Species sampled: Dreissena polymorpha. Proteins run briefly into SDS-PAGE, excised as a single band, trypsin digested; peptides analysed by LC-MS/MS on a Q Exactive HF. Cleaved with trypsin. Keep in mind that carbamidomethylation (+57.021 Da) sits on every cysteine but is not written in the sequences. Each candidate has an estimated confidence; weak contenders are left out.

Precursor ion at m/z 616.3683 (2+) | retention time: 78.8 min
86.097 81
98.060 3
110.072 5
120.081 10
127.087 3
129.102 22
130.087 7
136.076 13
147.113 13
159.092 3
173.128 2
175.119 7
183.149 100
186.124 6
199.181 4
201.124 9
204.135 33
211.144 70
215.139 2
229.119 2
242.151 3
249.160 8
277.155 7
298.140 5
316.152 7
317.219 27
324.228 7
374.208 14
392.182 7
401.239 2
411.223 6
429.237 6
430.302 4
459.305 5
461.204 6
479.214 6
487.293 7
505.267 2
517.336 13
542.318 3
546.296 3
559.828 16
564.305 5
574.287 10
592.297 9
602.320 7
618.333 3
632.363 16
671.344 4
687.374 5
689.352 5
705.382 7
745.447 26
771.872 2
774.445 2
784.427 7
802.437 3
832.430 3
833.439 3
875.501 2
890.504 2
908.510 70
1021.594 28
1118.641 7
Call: LPIYLDSIIGK
Reliability: firm
Lower-ranked matches: none
Modified residues: none
Formula: C59H98N12O16
Explained intensity: 85%
Cleavages seen: 10 of 10
Protein: Myosin heavy chain (DPMN_036159, A0A9D4MD52)
Residues: 131-141
Organism: Dreissena polymorpha
Neutral mass: 1230.722 Da
Ions assigned: {"a2+": 183.149, "immonium L/I": 86.097, "y8+": 908.510, "b2+": 211.144, "y2+": 204.135, "y9+": 1021.594, "y3+": 317.219, "y7+": 745.447, "y1-H2O+": 129.102, "y10++": 559.828, "y6+": 632.363, "PIY internal": 374.208, "immonium Y": 136.076, "y5+": 517.336, "y1+": 147.113, "SI internal": 201.124, "IY-CO internal": 249.160, "IY internal": 277.155, "b4+": 487.293, "LDS internal": 316.152, "b3+": 324.228, "y10+": 1118.641, "YLD internal": 392.182, "PIYLD internal": 602.320, "b7-H2O+": 784.427, "y1-NH3+": 130.087, "y2-H2O+": 186.124, "YLDS internal": 479.214, "LDSI internal": 429.237, "LDS-H2O internal": 298.140, "PIYLDS internal": 689.352, "y4+": 430.302, "b7+": 802.437, "LD internal": 229.119, "a7+": 774.445, "IYLD internal": 505.267, "y8-H2O+": 890.504, "SI-CO internal": 173.128}